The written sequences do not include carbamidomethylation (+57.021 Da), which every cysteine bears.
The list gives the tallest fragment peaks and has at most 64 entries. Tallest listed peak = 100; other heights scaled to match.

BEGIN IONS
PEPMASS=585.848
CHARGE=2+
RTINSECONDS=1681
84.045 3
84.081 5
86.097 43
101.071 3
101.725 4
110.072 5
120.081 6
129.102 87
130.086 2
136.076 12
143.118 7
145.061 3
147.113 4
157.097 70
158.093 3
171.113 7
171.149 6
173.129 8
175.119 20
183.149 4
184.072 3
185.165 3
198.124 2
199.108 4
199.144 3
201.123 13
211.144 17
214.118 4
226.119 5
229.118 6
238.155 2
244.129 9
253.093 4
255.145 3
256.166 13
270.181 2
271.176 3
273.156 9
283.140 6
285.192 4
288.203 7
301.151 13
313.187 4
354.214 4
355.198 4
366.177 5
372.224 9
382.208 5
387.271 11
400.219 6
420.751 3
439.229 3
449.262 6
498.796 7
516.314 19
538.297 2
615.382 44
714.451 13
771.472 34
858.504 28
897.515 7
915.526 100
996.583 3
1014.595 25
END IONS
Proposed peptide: GVVGSGVVEVIR - very strong, 99%
Share of listed intensity explained: 82%
Cleavages seen: 10 of 11
Protein: Homoserine dehydrogenase (Cthe_1376, A3DF79)
Residues: 10-21
Taxon: Acetivibrio thermocellus
Observed mass: 1169.681 Da
Fragment ions: [(84.045, "Imm-E-18"), (86.097, "Imm-L/I"), (129.102, "a2"), (145.061, "internal GS"), (157.097, "b2"), (158.093, "y1-17"), (171.149, "internal VV-28"), (175.119, "y1"), (199.144, "internal VV"), (201.123, "internal VE-28"), (226.119, "internal VGS-18"), (229.118, "internal VE"), (238.155, "b3-18"), (244.129, "internal VGS"), (256.166, "b3"), (271.176, "y2-17"), (285.192, "a4"), (288.203, "y2"), (301.151, "internal VGSG"), (313.187, "b4"), (372.224, "a5"), (382.208, "b5-18"), (387.271, "y3"), (400.219, "b5"), (420.751, "y8-18^2"), (439.229, "b6-18"), (449.262, "y9-18^2"), (498.796, "y10-18^2"), (516.314, "y4"), (538.297, "b7-18"), (615.382, "y5"), (714.451, "y6"), (771.472, "y7"), (858.504, "y8"), (897.515, "y9-18"), (915.526, "y9"), (1014.595, "y10")]

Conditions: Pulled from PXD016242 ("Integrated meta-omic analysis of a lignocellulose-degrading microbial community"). Recorded for this sample: organism: SEM1b microbial consortium (Ruminiclostridium thermocellum, Coprothermobacter proteolyticus, Methanothermobacter thermautotrophicus and others); material: cells from culture; medium: spruce cellulose medium; time: 38 h. The proteins underwent trypsin digestion. Acquired on Q Exactive with HCD.